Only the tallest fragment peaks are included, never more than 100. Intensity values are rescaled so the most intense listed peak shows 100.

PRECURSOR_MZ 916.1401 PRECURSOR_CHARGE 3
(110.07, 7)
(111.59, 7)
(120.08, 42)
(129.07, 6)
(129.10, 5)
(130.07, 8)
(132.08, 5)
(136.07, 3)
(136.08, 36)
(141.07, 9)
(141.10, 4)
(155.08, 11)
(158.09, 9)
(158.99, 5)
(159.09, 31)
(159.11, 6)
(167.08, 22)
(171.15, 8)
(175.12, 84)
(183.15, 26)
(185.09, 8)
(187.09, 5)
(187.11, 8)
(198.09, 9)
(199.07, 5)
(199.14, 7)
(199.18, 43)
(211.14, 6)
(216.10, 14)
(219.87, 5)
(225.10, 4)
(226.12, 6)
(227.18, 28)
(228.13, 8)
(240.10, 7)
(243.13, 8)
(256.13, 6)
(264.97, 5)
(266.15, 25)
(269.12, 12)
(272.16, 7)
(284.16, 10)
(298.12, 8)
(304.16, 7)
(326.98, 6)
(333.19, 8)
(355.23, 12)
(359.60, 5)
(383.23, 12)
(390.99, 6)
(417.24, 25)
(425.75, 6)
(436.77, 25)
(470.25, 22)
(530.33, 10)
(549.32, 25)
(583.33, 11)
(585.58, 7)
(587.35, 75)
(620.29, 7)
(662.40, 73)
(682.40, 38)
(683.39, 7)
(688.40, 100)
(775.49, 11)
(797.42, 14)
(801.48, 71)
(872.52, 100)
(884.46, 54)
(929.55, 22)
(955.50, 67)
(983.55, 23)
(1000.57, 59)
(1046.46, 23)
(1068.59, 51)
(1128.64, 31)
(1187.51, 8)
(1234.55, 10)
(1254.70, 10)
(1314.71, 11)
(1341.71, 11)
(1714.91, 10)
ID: IINTEQYMHSLTWQQALTGLLER isolated at M+1 (0.90)
Chemical formula: C122H193N33O37S
Calculated monoisotopic mass: 2744.3956 Da
Protein match: 5'-nucleotidase domain-containing protein 2 (NT5DC2, Q9H857)
Location: 388-410
Species: Homo sapiens
Observed mass: 2745.398 Da (M+1 peak)
Order taken from the database: N3-T12
What each peak is:
| m/z | ion |
|---|---|
| 175.12 | y1 |
| 304.16 | y2 |
| 417.24 | y3 |
| 530.33 | y4 |
| 587.35 | y5 |
| 688.40 | y6 |
| 801.48 | y7 |
| 872.52 | y8 |
| 1000.57 | y9 |
| 1128.64 | y10 |
| 1314.71 | y11 |
| 227.18 | b2 |
| 158.09 | y1-NH3 |
| 983.55 | y9-NH3 |
| 199.18 | a2 |
| 198.09 | internal NT-H2O |
| 216.10 | internal NT |
| 225.10 | internal HS |
| 228.13 | internal IN |
| 243.13 | internal LE |
| 272.16 | internal LTG |
| 110.07 | immonium H |
| 136.08 | immonium Y |
| 159.09 | immonium W |

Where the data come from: The origin of the sample is Homo sapiens. Proteolytic enzyme: trypsin. How were the ions fragmented? By HCD.